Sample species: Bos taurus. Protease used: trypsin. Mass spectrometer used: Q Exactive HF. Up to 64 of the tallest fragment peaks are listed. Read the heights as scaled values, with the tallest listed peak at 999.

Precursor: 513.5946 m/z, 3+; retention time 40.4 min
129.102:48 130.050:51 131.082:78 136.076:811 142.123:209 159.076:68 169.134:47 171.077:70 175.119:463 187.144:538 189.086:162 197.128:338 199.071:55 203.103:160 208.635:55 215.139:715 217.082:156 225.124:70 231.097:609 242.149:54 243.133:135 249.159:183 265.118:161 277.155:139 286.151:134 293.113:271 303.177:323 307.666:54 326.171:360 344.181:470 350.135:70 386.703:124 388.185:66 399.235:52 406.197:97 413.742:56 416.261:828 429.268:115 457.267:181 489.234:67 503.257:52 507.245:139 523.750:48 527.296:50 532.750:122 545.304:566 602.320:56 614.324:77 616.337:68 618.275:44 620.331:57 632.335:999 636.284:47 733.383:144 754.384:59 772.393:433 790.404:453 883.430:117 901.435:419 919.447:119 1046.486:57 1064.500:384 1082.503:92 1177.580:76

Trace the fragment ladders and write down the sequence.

Neutral precursor mass: 1537.762 Da, from m/z 513.5946 at charge 3+.

y ions read from the C-terminal end; the starting point is water plus a proton (19.018):
y1 175.119: +156.101 = R
y2 303.177: +128.058 = Q
y3 416.261: +113.084 = L/I
y4 545.304: +129.043 = E
y5 632.335: +87.031 = S
y6 733.383: +101.048 = T
y7 790.404: +57.021 = G
y8 919.447: +129.043 = E
y9 1082.503: +163.056 = Y
Whole peptide (MH+) minus the last y ion: 456.27 = a gap of unknown composition

Start at 1.007 (a proton) and follow the b series from the N-terminus:
b2 215.139: +214.132 = perhaps L/I + T (order unknown)
b3 344.181: +129.042 = E
b4 457.267: +113.086 = L/I
b5 620.331: +163.064 = Y

These singly charged ions give only part of the sequence: {214.132}ELYEGTSELQR. L is written for L/I.

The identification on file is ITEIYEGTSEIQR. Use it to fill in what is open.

Gap 214.132 -> IT (214.132)
Peptide mass: 1537.762 Da (calculated).

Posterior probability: 0.99
Assigned peaks:
y1	175.12
y2	303.18
y3	416.26
y3²⁺	208.64
y4	545.30
y5	632.34
y6	733.38
y7	790.40
y8	919.45
y9	1082.50
b2	215.14
b3	344.18
b4	457.27
b5	620.33
y2-NH3	286.15
y3-NH3	399.24
y4-H2O	527.30
y5-H2O	614.32
y5-H2O²⁺	307.67
y7-H2O	772.39
y7-H2O²⁺	386.70
y8-H2O	901.44
y9-H2O	1064.50
y9-H2O²⁺	532.75
y10-H2O	1177.58
b2-H2O	197.13
b3-H2O	326.17
b5-H2O	602.32
a2	187.14
a4	429.27
int GT-CO	131.08
int GT	159.08
int TS-H2O	171.08
int TS	189.09
int SE-H2O	199.07
int TE-CO	203.10
int SE	217.08
int EI-H2O	225.12
int TE	231.10
int IQ	242.15
int EI	243.13
int IY-CO	249.16
int YE-CO	265.12
int IY	277.16
int YE	293.11
int YEG	350.14
int EIY-H2O	388.19
int EIY	406.20
int TEIY	507.25
imm Y	136.08